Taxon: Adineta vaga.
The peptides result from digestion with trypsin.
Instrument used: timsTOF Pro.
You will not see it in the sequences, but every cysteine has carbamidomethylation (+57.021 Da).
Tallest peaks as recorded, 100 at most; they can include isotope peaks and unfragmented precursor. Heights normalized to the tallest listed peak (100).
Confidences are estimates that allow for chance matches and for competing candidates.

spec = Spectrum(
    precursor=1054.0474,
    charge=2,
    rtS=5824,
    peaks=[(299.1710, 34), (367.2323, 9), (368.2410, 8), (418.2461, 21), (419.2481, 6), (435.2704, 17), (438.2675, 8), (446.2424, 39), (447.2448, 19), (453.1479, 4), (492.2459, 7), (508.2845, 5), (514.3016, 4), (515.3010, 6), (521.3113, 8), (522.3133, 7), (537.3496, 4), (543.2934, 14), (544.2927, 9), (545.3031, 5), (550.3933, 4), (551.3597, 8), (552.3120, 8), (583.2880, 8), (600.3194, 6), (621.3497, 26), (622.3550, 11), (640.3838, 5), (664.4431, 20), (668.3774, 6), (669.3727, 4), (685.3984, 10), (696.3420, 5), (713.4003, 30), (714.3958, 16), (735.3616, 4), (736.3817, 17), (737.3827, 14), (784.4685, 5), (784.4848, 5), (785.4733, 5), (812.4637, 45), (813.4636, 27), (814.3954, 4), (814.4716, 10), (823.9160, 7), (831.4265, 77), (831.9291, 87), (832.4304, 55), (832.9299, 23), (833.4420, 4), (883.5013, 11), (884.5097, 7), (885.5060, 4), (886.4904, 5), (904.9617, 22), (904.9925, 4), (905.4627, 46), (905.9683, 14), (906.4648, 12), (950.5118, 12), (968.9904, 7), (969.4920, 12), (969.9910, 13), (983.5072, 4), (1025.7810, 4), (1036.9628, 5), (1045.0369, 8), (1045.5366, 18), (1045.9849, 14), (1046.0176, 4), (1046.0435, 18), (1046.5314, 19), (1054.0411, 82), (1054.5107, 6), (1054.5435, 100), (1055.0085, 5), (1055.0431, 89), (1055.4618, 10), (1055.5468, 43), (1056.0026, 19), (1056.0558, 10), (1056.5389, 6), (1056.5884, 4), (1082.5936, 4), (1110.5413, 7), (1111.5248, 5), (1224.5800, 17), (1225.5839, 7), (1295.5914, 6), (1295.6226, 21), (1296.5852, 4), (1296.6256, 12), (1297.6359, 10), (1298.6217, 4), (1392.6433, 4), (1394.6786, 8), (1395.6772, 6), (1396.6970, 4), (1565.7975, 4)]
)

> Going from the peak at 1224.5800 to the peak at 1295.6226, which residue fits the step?
Subtraction gives 71.0426, which matches the residue mass of alanine (A) (71.0371).

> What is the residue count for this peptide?
18 residues long.

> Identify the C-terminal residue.
Arginine, symbol R.

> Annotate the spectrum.
- y3, 435.2704
- y4, 621.3497
- y5, 736.3817
- y7, 950.5118
- y8, 1110.5413
- y9, 1224.5800
- y10, 1295.6226
- y11, 1394.6786
- y14(2+), 831.4265
- y15(2+), 904.9617
- y16(2+), 968.9904
- b3, 299.1710
- b4, 446.2424
- b5, 543.2934
- b6, 600.3194
- b7, 713.4003
- b8, 812.4637
- b9, 883.5013
- y3-17, 418.2461
- b6-17, 583.2880
- a5, 515.3010
- a7, 685.3984
- a8, 784.4685
- precursor-18(2+), 1045.0369
- precursor-17(2+), 1045.5366
- precursor(2+), 1054.0411
- internal PGLV, 367.2323
- internal PGLVAN, 552.3120
- y3-17+i, 419.2481
- b4+i, 447.2448
- b5+i, 544.2927
- y4+i, 622.3550
- y5+i, 737.3827
- b8+i, 813.4636
- b8+2i, 814.4716
- y14(2+)+i, 831.9291
- y14(2+)+2i, 832.4304
- y14(2+)+3i, 832.9299
- b9+i, 884.5097
- b9+2i, 885.5060
- y15(2+)+i, 905.4627
- y15(2+)+2i, 905.9683
- y15(2+)+3i, 906.4648
- y16(2+)+i, 969.4920
- y16(2+)+2i, 969.9910
- precursor-17(2+)+i, 1046.0435
- precursor(2+)+i, 1054.5435
- precursor(2+)+2i, 1055.0431
- precursor(2+)+3i, 1055.5468
- y9+i, 1225.5839
- y10+i, 1296.6256
- y10+2i, 1297.6359
- y11+i, 1395.6772

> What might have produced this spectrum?
* GLQFPGLVANCTIDWFLR [99%]

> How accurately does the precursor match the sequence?
+3.9 ppm, based on a calculated m/z of 1054.0433.

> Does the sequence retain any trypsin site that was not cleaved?
Missed sites: 0.

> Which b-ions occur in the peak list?
b3, b4, b5, b6, b7, b8 and b9.

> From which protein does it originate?
AAA+ ATPase domain-containing protein (EDS130_LOCUS21941, A0A814RSU4, Adineta ricciae), residues 3226 to 3243 (shared; other genes: 18).